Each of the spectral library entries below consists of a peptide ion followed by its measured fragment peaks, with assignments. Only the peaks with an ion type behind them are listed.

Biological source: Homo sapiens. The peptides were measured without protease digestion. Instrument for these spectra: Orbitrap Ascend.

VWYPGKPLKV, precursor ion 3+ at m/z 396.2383
136.076 242 immonium Y
159.092 66 immonium W
228.663 25 y4^2+
246.182 41 y2
258.160 102 a2
283.177 73 internal PGK
286.155 91 b2
339.239 52 internal KPL
451.278 85 y8^2+
456.319 135 y4
493.312 42 internal PGKPL
621.409 93 internal PGKPLK
641.435 78 y6
738.487 999 y7
901.550 36 y8
Confidence: 99%

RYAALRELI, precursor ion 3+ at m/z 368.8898
132.102 120 y1
136.076 660 immonium Y
303.145 62 b2-17
320.172 62 b2
391.209 118 b3
434.251 40 a4
462.246 120 b4
530.329 78 y4
643.413 71 y5
731.432 355 b6
832.479 798 a7
860.473 999 b7
945.563 631 a8
973.562 239 b8
Confidence: 99%